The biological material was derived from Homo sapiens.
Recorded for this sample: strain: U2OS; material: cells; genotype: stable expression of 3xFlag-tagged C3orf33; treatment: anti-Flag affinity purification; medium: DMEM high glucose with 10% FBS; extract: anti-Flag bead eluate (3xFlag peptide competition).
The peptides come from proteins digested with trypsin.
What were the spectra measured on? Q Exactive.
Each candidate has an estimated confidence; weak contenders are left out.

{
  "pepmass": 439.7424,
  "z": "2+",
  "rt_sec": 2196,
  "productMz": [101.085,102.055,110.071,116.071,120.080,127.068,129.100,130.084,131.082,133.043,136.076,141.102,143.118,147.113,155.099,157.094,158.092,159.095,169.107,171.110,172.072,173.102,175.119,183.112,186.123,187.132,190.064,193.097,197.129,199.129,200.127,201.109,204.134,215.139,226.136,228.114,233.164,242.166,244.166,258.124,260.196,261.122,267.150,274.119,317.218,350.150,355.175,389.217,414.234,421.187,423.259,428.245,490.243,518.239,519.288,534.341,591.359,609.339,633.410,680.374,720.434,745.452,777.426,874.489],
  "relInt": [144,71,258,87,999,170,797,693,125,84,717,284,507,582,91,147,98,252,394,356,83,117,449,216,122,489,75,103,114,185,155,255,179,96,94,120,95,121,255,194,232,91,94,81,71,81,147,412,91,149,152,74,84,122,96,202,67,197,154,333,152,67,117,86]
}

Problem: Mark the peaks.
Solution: immonium Y = 136.08; y1-NH3 = 130.08; y1 = 147.11; y6^2+ = 389.22; a2 = 171.11; y5 = 680.37; y2 = 260.20; y4 = 609.34; y3 = 423.26; internal AWY = 421.19; internal PAW = 355.18; internal PAWY = 518.24; y6 = 777.43

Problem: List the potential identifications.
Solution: TPAWYLK, confident